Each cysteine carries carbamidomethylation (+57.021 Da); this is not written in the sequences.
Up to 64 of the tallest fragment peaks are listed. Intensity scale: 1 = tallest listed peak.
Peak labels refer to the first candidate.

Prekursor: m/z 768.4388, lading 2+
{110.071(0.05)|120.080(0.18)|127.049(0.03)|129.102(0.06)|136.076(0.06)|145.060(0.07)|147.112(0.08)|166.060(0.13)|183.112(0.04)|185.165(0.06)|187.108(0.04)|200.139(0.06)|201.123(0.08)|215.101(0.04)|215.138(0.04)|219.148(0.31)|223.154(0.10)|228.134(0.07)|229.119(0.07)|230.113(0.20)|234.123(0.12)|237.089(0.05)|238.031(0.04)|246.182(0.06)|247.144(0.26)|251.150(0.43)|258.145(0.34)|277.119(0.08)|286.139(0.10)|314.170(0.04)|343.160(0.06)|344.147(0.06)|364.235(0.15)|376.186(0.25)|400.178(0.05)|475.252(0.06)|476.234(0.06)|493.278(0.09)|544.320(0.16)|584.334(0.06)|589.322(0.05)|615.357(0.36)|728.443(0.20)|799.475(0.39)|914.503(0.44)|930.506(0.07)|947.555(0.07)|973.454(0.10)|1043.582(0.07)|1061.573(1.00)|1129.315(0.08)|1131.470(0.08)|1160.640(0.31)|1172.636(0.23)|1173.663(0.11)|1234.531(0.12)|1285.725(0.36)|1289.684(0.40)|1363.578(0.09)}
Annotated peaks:
m/z 147.11: y1
m/z 246.18: y2
m/z 476.23: y4
m/z 589.32: y5
m/z 930.51: y8
m/z 1043.58: y9
m/z 1172.64: y10
m/z 1285.73: y11
m/z 251.15: b2
m/z 364.24: b3
m/z 493.28: b4
m/z 947.56: b8
m/z 129.10: y1-H2O
m/z 223.15: a2
m/z 344.15: int. LDD
m/z 110.07: imm H
Peptide: IHIELLDLLDDVK
Match confidence: near certain, 99%
Modifications: none
Elemental formula: C70H118N16O22
Bonds covered: 8 of 12
Observed mass: 1534.863 Da
Order not shown by the fragments: I1-H2, L6-L8

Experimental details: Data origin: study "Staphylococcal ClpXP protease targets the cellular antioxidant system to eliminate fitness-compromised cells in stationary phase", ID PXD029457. The sample was sourced from Staphylococcus aureus. Proteins were proteolysed with trypsin. The instrument used was Orbitrap Fusion Lumos.